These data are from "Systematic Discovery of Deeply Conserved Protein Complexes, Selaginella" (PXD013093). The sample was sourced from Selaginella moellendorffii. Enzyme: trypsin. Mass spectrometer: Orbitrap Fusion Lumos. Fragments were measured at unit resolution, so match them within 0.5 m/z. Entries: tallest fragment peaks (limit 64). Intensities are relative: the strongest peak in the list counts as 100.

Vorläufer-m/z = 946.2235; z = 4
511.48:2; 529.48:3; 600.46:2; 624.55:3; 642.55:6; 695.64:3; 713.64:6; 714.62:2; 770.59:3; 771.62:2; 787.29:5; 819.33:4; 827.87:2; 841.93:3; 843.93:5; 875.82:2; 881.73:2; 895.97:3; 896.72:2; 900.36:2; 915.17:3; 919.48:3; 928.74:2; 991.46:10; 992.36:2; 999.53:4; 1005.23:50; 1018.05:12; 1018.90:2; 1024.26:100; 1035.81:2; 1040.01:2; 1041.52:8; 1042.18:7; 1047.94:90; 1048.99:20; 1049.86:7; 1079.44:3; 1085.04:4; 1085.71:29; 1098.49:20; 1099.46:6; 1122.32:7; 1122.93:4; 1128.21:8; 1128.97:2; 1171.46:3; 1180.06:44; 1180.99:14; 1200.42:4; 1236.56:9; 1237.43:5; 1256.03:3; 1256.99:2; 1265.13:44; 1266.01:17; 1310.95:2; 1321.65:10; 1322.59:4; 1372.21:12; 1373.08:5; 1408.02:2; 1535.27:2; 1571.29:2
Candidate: IASEQIAGPTATLGIYVDSGSIHEDASN[+0.9840]SGATHLLER
Estimated confidence: 50%
Next best: other, probability 50%
Fragment ions:
511.48:2 [b5-H2O]; 529.48:3 [b5]; 600.46:2 [unknown]; 624.55:3 [b6-H2O]; 642.55:6 [b6]; 695.64:3 [unknown]; 713.64:6 [b7]; 714.62:2 [b7+i]; 770.59:3 [b8]; 771.62:2 [b8+i]; 787.29:5 [unknown]; 819.33:4 [unknown]; 827.87:2 [unknown]; 841.93:3 [unknown]; 843.93:5 [unknown]; 875.82:2 [unknown]; 881.73:2 [unknown]; 895.97:3 [unknown]; 896.72:2 [y8]; 900.36:2 [unknown]; 915.17:3 [unknown]; 919.48:3 [unknown]; 928.74:2 [unknown]; 991.46:10 [y19^2]; 992.36:2 [unknown]; 999.53:4 [unknown]; 1005.23:50 [y29^3]; 1018.05:12 [y30-H2O^3]; 1018.90:2 [unknown]; 1024.26:100 [y30^3]; 1035.81:2 [unknown]; 1040.01:2 [unknown]; 1041.52:8 [unknown]; 1042.18:7 [unknown]; 1047.94:90 [y31^3]; 1048.99:20 [unknown]; 1049.86:7 [unknown]; 1079.44:3 [unknown]; 1085.04:4 [unknown]; 1085.71:29 [unknown]; 1098.49:20 [y10 or y21^2]; 1099.46:6 [unknown]; 1122.32:7 [unknown]; 1122.93:4 [unknown]; 1128.21:8 [y33^3]; 1128.97:2 [unknown]; 1171.46:3 [unknown]; 1180.06:44 [y22^2]; 1180.99:14 [unknown]; 1200.42:4 [unknown]; 1236.56:9 [y23^2]; 1237.43:5 [unknown]; 1256.03:3 [unknown]; 1256.99:2 [unknown]; 1265.13:44 [y24^2]; 1266.01:17 [unknown]; 1310.95:2 [b14]; 1321.65:10 [y25^2]; 1322.59:4 [unknown]; 1372.21:12 [y26^2]; 1373.08:5 [unknown]; 1408.02:2 [y27^2]; 1535.27:2 [unknown]; 1571.29:2 [unknown]